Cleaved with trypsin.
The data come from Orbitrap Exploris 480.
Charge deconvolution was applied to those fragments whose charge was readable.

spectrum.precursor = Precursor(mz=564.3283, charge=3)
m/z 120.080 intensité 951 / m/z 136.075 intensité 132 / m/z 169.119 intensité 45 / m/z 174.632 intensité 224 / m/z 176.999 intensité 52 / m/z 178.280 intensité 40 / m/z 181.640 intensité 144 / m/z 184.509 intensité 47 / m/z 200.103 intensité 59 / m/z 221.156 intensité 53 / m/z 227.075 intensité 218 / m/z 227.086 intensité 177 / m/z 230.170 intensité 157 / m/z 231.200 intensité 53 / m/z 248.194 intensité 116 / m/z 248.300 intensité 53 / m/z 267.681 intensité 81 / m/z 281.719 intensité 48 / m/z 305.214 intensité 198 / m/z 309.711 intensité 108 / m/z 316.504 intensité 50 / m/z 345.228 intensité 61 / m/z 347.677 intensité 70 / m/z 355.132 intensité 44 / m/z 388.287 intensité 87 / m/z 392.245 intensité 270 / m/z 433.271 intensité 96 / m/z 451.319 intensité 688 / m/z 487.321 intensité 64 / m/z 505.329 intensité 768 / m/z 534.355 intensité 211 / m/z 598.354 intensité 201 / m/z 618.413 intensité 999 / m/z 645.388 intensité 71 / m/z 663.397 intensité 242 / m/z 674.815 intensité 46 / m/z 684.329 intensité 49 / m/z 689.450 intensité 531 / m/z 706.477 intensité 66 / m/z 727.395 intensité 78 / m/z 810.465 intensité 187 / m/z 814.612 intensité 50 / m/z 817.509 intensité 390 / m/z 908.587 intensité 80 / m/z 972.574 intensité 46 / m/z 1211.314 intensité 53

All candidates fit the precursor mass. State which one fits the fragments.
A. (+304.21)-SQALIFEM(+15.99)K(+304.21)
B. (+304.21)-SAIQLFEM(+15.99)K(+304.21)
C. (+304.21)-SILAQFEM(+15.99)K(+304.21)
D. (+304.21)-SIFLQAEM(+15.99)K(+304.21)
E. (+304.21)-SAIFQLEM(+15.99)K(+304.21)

Answer: C ((+304.21)-SILAQFEM(+15.99)K(+304.21)).

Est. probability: 0.99
Fragment annotation:
imm. F	120.080
internal-AQ	200.103
intact tag	305.214
b1	392.245
y1	451.319
b2-H2O	487.321
b2	505.329
y2-CH4SO	534.355
y2	598.354
b3	618.413
y3-CH4SO	663.397
b4	689.450
y3	727.395
y4-CH4SO	810.465
b5	817.509